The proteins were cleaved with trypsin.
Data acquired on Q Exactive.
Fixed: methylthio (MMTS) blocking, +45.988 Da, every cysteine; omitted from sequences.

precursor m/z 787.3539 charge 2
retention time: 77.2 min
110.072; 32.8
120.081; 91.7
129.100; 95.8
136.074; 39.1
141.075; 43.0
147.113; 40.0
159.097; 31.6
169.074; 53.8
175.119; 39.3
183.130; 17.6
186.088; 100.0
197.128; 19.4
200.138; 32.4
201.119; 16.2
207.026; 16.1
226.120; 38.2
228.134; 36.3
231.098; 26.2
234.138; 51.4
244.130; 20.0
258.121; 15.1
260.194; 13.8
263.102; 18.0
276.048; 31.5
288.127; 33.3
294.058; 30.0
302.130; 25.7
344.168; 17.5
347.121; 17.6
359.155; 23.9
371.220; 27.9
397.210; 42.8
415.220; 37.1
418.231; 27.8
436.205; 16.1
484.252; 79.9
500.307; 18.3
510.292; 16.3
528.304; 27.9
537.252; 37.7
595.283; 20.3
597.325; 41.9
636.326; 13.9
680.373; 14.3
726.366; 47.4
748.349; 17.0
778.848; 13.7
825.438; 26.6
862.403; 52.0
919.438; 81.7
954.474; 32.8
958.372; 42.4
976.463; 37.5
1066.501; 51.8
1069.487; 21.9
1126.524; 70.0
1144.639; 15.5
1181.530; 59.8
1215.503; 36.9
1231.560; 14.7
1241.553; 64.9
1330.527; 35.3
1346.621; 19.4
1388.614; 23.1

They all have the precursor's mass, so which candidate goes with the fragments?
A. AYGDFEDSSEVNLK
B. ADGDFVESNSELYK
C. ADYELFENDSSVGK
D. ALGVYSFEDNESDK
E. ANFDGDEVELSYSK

E = ANFDGDEVELSYSK. In terms of matched b and y ions, the counts are 2 for A, 1 for B, 1 for C, 1 for D and 11 for E.

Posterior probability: 0.95
Peak assignments:
120.081,Imm-F
136.074,Imm-Y
147.113,y1
186.088,b2
397.210,y3
597.325,y5
726.366,y6
778.848,prec-NH3^2+
825.438,y7
954.474,y8
1069.487,y9
1126.524,y10
1241.553,y11
1388.614,y12